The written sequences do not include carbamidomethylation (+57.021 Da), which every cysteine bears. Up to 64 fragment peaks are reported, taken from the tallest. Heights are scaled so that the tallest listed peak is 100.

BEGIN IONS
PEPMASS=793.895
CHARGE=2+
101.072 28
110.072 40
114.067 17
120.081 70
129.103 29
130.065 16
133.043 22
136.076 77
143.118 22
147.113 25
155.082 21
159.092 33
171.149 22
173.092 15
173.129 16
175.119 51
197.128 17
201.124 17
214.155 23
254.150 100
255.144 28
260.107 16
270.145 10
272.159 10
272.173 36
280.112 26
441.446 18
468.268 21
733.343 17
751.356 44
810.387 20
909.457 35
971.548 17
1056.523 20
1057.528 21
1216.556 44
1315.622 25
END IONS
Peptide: ATVVCFVNNFYPR
Confidence: 99%
Modifications: only the fixed ones
Molecular formula: C73H107N19O19S
Explained intensity: 60%
Bond coverage: 8 of 12
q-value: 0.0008
Species: Rattus norvegicus
Observed mass: 1585.775 Da
Order not fixed by the main ion series: A1-T2, N8-Y11
Fragment assignments:
m/z 254.150: b(3)-H2O
m/z 136.076: imm. Y
m/z 120.081: imm. F
m/z 175.119: y(1)
m/z 1216.556: y(9)
m/z 272.173: y(2)
m/z 909.457: y(7)
m/z 255.144: y(2)-NH3
m/z 1315.622: b(11)
m/z 133.043: imm. C(cam)
m/z 1057.528: y(8) 13C
m/z 155.082: b(2)-H2O
m/z 1056.523: y(8)
m/z 810.387: y(6)
m/z 201.124: internal-TV
m/z 260.107: internal-VC
m/z 173.129: internal-TV-CO
m/z 173.092: b(2)
m/z 272.159: b(3)

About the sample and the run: Species: Rattus norvegicus. The sample: method: nanoLC-MS/MS, data-dependent acquisition, label-free. Proteins were subjected to digestion with trypsin.